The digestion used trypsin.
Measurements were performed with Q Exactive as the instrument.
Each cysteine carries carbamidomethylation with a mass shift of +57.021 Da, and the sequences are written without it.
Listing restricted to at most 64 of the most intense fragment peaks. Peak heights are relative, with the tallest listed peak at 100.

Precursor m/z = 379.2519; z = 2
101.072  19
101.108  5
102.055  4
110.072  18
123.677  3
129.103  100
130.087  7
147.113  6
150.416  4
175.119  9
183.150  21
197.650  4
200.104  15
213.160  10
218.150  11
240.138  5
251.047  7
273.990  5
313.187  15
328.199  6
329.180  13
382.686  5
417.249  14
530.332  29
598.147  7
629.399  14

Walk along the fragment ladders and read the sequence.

The precursor is at m/z 379.2519, its charge is 2+, and its neutral mass is 756.489 Da.

Reading the y ions from the C-terminus, with water plus a proton (19.018) as the start:
y1 147.113: +128.095 = K
y2 218.150: +71.037 = A
y4 417.249: +199.099 = a gap that fits A + Q (order open)
y5 530.332: +113.083 = L/I
y6 629.399: +99.067 = V
From: last y ion; to: whole peptide (MH+); difference: 128.10 = K

Partial sequence: KVL<gap 199.099>AK. L = Leu or Ile.

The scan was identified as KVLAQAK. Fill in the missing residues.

AQ accounts for the 199.099 gap (calc. 199.096).
Total: 756.486 Da calculated, 756.489 Da from the precursor.

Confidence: 99%
Assigned peaks: 129.103 [y1-H2O+] | 530.332 [y5+] | 101.072 [immonium Q] | 313.187 [int. LAQ] | 629.399 [y6+] | 417.249 [y4+] | 329.180 [y3-NH3+] | 218.150 [y2+] | 130.087 [y1-NH3+] | 147.113 [y1+] | 328.199 [y3-H2O+] | 101.108 [a1+]